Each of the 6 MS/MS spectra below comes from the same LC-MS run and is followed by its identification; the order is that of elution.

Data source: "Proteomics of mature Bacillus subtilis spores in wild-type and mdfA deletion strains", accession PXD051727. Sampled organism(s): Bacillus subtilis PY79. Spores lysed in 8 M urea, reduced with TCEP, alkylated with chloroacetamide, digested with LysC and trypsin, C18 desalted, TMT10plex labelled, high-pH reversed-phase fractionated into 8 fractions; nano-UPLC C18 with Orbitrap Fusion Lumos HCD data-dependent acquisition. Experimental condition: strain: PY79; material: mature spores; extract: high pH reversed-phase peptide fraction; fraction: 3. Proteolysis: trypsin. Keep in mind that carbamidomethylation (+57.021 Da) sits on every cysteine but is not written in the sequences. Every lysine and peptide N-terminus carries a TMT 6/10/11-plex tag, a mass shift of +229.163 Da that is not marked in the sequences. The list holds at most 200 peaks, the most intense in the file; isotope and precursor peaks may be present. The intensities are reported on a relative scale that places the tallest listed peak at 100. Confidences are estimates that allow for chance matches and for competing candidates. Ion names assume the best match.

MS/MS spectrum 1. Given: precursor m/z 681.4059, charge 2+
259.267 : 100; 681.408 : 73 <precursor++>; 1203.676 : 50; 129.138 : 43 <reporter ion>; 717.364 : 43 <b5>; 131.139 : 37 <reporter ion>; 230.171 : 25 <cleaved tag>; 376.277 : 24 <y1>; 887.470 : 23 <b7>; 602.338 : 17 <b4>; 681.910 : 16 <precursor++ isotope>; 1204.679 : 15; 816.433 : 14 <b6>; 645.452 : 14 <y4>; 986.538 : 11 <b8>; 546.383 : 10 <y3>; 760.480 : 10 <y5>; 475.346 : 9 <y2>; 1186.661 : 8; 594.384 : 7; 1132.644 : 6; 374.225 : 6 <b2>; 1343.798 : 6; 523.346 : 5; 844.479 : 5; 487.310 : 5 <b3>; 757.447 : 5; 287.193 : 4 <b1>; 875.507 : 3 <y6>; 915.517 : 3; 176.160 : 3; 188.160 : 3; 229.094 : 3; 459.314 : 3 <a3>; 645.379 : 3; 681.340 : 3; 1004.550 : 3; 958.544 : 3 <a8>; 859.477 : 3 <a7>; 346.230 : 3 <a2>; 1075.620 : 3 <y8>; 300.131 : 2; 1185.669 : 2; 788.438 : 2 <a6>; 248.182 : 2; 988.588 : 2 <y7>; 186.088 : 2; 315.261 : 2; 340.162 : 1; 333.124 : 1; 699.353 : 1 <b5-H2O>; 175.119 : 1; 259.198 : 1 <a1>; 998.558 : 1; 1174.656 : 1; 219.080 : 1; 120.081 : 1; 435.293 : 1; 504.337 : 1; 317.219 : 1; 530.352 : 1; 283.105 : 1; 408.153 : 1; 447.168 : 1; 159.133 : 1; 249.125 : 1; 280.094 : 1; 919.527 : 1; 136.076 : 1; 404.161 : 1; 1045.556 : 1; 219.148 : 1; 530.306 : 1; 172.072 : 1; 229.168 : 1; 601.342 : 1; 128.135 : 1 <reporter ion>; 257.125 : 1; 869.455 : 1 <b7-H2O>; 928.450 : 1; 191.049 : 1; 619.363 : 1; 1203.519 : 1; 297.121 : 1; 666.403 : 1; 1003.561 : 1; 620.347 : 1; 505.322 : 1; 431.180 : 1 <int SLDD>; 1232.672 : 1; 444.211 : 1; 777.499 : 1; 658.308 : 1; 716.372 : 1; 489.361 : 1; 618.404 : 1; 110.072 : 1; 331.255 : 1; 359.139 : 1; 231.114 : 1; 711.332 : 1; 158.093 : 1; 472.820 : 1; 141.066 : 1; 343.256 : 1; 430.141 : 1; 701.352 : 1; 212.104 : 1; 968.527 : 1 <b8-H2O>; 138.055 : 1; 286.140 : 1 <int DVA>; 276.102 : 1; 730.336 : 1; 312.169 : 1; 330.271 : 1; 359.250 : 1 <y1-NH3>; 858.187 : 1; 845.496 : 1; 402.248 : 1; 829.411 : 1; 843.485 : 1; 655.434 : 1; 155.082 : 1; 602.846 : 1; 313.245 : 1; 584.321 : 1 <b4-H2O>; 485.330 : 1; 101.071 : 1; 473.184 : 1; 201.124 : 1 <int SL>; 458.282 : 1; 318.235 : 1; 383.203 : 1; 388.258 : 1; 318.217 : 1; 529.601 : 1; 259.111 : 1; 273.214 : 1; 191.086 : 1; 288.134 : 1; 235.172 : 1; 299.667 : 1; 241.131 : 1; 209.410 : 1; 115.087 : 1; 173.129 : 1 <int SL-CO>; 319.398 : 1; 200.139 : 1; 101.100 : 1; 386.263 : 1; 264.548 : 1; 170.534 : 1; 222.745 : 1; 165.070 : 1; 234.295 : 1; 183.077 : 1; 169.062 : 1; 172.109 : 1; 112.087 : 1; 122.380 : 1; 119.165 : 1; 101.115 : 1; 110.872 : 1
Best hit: GSLDDVAVK
Estimated confidence: 99%
Calculated monoisotopic mass: 1360.7968 Da | Protein: Oligopeptide-binding protein OppA (oppA, P24141) | Protein's organism: Bacillus subtilis | Neutral mass: 1360.797 Da

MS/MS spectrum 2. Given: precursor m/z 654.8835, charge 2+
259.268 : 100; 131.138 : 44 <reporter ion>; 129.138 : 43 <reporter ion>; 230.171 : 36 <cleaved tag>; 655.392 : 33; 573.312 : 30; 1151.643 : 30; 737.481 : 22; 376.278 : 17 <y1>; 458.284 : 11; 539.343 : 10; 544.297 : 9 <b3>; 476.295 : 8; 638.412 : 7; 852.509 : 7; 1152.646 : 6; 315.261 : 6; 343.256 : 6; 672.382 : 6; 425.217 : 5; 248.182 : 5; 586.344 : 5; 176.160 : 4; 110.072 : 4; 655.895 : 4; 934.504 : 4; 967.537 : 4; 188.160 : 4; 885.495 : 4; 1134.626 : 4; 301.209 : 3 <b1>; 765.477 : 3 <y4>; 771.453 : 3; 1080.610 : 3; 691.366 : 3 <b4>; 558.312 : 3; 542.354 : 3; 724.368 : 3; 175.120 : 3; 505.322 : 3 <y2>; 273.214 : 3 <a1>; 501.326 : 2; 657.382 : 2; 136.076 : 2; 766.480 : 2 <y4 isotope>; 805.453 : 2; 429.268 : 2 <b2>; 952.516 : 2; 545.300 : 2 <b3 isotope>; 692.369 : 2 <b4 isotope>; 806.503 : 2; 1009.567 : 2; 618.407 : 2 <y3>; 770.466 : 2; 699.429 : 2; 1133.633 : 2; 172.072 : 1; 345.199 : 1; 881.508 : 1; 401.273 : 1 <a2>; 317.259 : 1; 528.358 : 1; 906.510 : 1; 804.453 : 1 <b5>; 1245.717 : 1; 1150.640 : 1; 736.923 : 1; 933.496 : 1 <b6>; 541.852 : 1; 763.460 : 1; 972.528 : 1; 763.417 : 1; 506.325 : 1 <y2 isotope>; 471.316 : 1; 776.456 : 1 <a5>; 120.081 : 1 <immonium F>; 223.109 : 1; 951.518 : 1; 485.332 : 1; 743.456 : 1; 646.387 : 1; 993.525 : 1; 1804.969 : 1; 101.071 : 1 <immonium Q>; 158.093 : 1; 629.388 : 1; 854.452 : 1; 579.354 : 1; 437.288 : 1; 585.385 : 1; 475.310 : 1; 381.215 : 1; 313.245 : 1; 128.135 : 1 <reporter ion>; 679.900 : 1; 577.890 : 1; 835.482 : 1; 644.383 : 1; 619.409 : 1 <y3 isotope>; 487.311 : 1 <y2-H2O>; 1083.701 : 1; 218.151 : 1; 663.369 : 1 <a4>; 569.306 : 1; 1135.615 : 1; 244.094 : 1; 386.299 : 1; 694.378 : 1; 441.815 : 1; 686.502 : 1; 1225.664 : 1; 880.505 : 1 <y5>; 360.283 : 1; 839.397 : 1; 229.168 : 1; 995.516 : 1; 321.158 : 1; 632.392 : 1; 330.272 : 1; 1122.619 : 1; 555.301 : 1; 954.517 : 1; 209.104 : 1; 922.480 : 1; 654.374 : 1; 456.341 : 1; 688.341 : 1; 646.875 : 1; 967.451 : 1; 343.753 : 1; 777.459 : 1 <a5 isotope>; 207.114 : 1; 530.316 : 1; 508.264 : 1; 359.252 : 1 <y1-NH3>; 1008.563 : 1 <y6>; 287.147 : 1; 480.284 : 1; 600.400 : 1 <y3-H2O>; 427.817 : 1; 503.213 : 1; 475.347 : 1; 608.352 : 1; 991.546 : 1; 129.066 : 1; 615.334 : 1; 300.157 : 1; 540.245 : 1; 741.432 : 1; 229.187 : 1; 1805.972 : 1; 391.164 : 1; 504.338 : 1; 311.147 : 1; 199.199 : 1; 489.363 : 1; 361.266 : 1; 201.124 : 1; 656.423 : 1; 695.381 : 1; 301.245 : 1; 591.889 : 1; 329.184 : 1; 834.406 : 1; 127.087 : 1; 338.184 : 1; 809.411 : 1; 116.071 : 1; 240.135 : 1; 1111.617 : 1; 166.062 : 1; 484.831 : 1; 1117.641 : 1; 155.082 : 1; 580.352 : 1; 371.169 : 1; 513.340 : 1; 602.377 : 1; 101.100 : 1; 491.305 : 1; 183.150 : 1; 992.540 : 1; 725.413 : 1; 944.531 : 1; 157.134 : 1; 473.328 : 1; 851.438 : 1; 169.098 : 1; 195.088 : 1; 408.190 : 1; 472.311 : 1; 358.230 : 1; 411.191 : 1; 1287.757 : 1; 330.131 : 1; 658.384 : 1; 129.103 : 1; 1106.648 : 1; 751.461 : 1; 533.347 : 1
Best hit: AQDFLEK
Estimated confidence: 90%
Calculated monoisotopic mass: 1307.7491 Da | Protein: Arginine transport ATP-binding protein ArtM (artM, P54537) | Protein's organism: Bacillus subtilis | Neutral mass: 1307.752 Da

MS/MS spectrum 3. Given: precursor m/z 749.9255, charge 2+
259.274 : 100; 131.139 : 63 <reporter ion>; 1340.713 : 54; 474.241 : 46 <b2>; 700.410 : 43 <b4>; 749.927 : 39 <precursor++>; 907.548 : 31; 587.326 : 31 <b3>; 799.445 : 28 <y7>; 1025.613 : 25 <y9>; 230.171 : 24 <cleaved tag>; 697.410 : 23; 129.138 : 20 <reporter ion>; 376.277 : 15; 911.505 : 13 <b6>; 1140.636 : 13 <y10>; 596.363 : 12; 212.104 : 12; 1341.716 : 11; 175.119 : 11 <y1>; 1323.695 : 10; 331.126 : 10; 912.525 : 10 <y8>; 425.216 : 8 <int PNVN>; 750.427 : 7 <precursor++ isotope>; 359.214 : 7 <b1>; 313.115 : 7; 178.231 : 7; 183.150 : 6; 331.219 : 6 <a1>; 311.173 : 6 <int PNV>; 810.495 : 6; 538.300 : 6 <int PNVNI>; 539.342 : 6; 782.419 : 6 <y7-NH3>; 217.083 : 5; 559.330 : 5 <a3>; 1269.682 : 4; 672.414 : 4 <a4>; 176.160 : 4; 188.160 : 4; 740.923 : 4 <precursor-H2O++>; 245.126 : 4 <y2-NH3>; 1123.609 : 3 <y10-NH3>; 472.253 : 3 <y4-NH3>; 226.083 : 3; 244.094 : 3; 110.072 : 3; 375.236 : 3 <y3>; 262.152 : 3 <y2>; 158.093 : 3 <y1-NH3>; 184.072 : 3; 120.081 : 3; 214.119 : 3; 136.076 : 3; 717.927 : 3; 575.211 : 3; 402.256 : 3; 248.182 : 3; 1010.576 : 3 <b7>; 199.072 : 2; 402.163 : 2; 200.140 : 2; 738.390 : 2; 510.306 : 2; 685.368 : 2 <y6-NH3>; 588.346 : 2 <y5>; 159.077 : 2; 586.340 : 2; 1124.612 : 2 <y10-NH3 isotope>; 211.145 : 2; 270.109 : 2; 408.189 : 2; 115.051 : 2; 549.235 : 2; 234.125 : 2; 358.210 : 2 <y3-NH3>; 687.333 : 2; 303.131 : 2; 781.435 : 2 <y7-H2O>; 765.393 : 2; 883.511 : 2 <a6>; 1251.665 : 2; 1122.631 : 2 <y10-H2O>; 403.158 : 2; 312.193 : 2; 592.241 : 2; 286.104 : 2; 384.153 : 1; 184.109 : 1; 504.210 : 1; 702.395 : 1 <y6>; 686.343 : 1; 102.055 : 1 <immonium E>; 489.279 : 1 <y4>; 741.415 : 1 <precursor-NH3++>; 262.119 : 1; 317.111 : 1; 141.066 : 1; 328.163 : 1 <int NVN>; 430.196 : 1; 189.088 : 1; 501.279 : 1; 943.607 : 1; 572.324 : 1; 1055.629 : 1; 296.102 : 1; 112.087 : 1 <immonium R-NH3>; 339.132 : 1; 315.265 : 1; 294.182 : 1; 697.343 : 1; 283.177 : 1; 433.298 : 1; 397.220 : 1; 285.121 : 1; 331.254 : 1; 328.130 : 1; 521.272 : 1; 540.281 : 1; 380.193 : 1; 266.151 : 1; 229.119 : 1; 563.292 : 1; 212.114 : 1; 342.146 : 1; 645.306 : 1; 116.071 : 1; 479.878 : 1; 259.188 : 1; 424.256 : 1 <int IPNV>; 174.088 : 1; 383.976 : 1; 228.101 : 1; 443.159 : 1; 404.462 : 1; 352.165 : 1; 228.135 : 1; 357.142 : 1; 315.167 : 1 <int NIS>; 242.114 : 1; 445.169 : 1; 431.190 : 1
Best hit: EDIIPNVNISR
Estimated confidence: 99%
Calculated monoisotopic mass: 1497.8354 Da | Protein: Surfactin synthase subunit 2 (srfAB, Q04747) | Protein's organism: Bacillus subtilis | Neutral mass: 1497.836 Da

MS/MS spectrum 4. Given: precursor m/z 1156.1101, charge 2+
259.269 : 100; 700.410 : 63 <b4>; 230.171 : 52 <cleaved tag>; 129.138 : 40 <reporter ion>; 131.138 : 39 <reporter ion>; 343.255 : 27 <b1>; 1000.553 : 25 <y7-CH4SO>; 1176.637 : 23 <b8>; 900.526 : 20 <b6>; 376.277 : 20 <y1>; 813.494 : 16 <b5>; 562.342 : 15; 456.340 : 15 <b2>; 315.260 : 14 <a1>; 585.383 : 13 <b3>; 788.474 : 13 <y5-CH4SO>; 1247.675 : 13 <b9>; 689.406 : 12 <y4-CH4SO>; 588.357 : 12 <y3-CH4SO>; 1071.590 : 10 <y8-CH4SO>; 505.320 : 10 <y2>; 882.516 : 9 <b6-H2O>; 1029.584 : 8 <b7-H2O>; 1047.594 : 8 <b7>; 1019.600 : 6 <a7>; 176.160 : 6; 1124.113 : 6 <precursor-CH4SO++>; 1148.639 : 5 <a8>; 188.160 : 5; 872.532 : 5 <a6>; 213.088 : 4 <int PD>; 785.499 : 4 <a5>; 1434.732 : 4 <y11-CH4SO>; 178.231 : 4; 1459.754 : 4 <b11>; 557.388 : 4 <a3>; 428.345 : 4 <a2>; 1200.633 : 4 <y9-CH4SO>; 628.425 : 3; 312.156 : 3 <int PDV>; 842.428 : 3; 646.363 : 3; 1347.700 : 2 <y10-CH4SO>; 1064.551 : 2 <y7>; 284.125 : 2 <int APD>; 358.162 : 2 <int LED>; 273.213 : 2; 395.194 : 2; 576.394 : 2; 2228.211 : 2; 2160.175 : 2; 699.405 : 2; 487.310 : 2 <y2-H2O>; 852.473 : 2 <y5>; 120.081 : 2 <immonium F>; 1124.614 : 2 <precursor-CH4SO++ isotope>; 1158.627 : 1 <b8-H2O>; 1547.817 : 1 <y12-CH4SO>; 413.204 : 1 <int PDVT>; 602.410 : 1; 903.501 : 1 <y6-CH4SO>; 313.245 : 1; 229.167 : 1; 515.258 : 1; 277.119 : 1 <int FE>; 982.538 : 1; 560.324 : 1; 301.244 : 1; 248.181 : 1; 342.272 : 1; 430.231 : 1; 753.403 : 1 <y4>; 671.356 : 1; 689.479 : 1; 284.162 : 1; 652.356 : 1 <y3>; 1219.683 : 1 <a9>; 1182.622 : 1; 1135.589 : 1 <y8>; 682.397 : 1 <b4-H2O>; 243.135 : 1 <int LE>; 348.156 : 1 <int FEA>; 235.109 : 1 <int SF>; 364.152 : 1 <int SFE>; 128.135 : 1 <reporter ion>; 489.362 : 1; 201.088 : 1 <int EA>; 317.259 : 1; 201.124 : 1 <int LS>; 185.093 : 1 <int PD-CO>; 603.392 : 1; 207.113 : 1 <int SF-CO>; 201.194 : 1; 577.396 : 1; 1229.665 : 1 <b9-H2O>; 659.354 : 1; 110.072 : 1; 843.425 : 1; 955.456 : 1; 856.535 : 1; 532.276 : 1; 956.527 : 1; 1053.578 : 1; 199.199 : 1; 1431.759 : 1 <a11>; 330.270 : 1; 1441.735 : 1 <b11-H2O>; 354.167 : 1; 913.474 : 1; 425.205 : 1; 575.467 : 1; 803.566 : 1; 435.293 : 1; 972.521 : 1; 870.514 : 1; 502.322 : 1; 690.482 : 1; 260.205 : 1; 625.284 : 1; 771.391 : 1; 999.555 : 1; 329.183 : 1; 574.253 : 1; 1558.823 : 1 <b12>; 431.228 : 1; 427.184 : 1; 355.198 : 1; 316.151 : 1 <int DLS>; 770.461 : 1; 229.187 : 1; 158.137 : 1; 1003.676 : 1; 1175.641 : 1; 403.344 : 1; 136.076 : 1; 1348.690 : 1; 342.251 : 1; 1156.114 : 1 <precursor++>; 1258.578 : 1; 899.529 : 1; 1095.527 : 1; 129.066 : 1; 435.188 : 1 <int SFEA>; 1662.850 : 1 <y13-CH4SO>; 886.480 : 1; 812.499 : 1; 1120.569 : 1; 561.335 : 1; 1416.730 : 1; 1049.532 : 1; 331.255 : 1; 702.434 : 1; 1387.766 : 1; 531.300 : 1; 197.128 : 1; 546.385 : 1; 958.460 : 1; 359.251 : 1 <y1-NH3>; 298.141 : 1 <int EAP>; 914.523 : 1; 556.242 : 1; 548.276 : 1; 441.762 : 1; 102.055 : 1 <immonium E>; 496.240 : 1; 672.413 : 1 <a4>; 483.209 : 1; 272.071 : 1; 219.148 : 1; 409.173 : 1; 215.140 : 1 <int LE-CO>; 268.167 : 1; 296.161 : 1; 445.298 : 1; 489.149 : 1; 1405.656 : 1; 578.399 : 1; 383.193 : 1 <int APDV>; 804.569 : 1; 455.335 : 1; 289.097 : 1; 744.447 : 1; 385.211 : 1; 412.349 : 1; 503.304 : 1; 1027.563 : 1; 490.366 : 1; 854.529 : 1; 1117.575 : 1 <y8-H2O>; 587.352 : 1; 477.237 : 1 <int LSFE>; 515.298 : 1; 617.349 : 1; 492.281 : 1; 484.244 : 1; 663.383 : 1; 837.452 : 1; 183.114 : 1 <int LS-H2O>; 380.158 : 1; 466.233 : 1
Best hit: LLEDLSFEAPDVTM(+15.99)EK
Estimated confidence: 99%
Calculated monoisotopic mass: 2310.2071 Da | Protein: ATP-dependent protease ATPase subunit ClpY (clpY, P39778) | Protein's organism: Bacillus subtilis | Neutral mass: 2310.206 Da

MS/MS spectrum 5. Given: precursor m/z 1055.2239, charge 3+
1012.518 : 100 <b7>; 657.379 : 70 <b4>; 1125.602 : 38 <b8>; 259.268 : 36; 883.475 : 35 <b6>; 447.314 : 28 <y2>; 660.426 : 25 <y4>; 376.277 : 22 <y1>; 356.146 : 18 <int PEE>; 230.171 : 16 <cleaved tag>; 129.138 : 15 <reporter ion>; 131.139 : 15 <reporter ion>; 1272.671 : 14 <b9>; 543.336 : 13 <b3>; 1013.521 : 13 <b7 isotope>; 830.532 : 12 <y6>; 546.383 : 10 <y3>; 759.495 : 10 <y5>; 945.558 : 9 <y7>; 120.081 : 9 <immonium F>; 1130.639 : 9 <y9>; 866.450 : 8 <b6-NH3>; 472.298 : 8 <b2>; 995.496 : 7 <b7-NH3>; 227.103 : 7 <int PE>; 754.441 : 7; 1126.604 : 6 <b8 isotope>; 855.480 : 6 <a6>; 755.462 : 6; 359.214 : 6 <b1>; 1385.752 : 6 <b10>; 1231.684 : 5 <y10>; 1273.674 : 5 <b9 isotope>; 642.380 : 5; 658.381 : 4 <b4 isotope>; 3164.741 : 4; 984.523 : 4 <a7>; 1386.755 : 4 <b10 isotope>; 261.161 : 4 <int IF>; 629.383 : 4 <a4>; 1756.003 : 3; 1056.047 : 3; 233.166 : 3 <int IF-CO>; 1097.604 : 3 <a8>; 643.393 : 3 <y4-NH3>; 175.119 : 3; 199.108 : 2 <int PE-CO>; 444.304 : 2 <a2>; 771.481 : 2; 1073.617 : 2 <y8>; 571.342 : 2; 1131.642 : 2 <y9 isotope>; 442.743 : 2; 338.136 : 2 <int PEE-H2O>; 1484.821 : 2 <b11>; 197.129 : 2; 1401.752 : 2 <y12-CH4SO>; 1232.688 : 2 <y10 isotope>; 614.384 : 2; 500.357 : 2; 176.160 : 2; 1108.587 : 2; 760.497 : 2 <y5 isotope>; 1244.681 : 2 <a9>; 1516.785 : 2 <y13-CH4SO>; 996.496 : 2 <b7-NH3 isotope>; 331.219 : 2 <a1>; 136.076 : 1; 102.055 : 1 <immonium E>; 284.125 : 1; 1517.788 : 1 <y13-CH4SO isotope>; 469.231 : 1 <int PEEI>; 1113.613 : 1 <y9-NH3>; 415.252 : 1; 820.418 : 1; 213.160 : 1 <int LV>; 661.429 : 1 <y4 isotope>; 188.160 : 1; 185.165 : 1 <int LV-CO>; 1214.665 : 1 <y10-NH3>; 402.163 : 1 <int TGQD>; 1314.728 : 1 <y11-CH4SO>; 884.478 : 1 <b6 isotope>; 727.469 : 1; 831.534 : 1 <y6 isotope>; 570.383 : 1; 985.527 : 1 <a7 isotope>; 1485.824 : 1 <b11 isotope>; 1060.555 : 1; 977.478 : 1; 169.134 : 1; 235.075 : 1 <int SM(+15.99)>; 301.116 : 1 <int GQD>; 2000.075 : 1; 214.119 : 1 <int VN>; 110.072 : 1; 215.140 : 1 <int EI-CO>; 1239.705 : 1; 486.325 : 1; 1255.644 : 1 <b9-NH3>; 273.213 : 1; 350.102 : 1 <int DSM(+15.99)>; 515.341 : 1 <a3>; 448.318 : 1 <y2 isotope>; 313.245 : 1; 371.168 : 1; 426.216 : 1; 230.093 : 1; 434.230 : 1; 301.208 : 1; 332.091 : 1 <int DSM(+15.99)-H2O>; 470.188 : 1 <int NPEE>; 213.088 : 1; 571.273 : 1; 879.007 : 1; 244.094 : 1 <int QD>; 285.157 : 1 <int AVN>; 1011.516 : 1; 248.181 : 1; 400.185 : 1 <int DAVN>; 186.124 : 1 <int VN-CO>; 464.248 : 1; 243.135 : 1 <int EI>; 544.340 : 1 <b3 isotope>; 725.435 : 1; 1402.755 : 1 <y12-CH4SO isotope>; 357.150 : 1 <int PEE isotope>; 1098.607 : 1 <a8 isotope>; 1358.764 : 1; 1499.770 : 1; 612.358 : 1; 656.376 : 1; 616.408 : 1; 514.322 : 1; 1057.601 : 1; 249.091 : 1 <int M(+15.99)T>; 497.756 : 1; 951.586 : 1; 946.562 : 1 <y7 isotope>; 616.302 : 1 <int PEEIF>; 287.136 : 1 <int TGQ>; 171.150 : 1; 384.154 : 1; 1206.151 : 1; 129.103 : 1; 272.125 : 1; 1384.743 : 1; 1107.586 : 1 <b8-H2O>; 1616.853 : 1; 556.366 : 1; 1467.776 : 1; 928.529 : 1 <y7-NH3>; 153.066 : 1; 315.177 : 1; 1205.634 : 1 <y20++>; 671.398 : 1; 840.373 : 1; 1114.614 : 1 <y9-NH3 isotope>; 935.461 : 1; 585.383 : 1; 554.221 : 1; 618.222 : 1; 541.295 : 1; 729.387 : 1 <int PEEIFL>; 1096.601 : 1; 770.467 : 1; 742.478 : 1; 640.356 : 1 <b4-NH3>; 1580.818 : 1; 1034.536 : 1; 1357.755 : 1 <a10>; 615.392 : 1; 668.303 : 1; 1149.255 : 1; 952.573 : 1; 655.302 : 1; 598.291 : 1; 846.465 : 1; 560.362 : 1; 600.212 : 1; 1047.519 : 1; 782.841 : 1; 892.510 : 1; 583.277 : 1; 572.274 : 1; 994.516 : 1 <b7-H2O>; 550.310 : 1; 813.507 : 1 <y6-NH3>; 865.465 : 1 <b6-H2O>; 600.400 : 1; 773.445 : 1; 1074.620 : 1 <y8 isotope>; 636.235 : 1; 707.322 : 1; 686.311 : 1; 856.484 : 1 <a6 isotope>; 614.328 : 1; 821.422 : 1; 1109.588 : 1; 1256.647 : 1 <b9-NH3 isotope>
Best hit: EIANPEEIFLVVDSM(+15.99)TGQDAVNVAK
Estimated confidence: 99%
Calculated monoisotopic mass: 3162.6524 Da | Protein: Signal recognition particle protein (ffh, P37105) | Protein's organism: Bacillus subtilis | Neutral mass: 3162.650 Da

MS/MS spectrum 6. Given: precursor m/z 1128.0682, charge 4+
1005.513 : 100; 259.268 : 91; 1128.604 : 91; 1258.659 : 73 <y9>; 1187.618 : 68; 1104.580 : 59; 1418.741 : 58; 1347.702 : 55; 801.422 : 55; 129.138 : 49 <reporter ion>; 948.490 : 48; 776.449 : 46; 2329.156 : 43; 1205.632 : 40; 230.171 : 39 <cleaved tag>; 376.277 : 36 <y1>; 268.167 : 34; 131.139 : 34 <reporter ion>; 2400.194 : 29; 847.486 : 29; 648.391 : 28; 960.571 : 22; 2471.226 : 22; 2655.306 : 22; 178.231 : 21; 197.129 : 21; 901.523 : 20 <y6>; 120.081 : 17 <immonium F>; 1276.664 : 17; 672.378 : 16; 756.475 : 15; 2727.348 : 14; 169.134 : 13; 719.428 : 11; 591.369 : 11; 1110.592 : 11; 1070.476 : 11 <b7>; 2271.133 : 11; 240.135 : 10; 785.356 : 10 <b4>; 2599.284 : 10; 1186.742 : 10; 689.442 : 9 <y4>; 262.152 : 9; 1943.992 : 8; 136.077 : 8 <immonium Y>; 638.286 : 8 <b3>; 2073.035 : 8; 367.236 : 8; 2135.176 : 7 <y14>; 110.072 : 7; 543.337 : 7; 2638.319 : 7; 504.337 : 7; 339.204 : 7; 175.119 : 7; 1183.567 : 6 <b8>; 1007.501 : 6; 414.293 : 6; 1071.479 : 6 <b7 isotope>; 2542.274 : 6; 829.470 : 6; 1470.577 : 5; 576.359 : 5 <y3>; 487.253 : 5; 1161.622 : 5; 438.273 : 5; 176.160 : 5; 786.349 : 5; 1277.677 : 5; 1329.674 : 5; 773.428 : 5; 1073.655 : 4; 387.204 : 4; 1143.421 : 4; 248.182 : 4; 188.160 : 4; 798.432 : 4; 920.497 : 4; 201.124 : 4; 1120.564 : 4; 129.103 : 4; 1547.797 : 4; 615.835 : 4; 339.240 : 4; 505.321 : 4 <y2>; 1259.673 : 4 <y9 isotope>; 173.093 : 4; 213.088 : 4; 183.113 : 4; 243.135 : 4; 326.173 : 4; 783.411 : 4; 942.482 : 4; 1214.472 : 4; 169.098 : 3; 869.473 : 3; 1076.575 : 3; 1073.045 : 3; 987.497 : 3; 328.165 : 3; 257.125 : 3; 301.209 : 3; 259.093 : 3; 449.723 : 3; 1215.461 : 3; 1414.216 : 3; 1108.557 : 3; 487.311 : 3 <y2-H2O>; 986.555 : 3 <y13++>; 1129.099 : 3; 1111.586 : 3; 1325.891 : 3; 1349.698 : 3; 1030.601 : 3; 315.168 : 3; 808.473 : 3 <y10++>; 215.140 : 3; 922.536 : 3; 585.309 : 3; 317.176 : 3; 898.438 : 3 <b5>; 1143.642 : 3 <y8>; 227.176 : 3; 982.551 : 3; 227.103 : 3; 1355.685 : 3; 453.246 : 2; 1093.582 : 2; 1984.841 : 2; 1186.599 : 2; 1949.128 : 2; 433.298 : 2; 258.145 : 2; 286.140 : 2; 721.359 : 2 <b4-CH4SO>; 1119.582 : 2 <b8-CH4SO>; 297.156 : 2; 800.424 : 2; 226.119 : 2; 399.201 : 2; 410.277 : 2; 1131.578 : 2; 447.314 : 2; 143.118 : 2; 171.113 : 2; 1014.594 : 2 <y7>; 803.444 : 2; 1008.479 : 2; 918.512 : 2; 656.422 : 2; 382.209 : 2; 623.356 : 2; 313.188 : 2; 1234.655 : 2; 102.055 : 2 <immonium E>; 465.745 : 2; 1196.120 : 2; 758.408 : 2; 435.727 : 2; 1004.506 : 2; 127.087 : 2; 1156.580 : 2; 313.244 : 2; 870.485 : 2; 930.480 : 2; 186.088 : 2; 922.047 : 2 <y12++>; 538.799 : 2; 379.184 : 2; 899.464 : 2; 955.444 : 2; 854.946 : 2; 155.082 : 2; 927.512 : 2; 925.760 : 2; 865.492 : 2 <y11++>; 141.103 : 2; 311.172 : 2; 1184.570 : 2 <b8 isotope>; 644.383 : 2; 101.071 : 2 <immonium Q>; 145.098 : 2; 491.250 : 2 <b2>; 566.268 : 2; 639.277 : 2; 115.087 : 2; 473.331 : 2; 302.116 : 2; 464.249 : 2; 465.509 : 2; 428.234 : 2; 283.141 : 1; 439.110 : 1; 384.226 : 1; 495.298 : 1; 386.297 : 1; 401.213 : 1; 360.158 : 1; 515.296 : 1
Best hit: M(+15.99)NM(+15.99)FIGDILEEYNQNDWYELNKDELPDLAEK
Estimated confidence: 90%
Calculated monoisotopic mass: 4508.2012 Da | Protein: Thioredoxin-like protein YdbP (ydbP, P96611) | Protein's organism: Bacillus subtilis | Neutral mass: 4508.244 Da